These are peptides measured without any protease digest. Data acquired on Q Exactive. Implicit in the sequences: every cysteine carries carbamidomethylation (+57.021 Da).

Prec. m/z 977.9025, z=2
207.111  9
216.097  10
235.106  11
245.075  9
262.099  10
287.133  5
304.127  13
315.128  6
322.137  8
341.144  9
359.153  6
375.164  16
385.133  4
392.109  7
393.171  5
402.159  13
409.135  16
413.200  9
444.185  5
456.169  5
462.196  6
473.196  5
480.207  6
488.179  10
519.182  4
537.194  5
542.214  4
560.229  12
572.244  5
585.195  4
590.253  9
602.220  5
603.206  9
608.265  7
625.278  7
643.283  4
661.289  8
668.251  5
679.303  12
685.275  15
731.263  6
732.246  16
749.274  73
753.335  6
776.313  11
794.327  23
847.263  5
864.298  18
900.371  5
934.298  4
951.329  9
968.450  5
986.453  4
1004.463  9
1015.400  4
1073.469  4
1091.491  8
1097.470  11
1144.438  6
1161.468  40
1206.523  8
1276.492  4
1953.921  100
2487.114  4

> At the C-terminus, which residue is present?
E, that is, glutamate.

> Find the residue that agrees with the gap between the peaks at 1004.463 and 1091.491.
Subtraction gives 87.028, which matches the residue mass of serine (S) (87.032).

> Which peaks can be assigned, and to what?
262.099	y2 +NE
409.135	y3 +M[+15.9949]
537.194	y4 +Q
749.274	y6 +PD
864.298	y7 +D
951.329	y8 +S
1161.468	y10 +PL
1276.492	y11 +D
235.106	b2 +SF
322.137	b3 +S
393.171	b4 +A
480.207	b5 +S
608.265	b6 +Q
679.303	b7 +A
794.327	b8 +D
1004.463	b10 +PL
1091.491	b11 +S
1206.523	b12 +D
245.075	y2-17
392.109	y3-17
473.196	y4-64
519.182	y4-18
685.275	y6-64
731.263	y6-18
732.246	y6-17
847.263	y7-17
934.298	y8-17
1097.470	y10-64
1144.438	y10-17
304.127	b3-18
375.164	b4-18
462.196	b5-18
590.253	b6-18
661.289	b7-18
776.313	b8-18
986.453	b10-18
207.111	a2
216.097	internal SQ
287.133	internal ASQ
315.128	internal QAD
341.144	internal PDQ
402.159	internal SQAD
413.200	internal DPLS
456.169	internal DPDQ
488.179	internal PDQM[+15.9949]
602.220	internal PDQM[+15.9949]N
625.278	internal PLSDPD

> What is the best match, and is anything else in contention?
SFSASQADPLSDPDQM[+15.9949]NE
Certainty: secure, 99%
Not ruled out: none

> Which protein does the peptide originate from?
Pro-glucagon (GCG, P01275, Homo sapiens), residues 32 to 49.

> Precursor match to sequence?
We calculate m/z 977.9022, so the error is +0.3 ppm.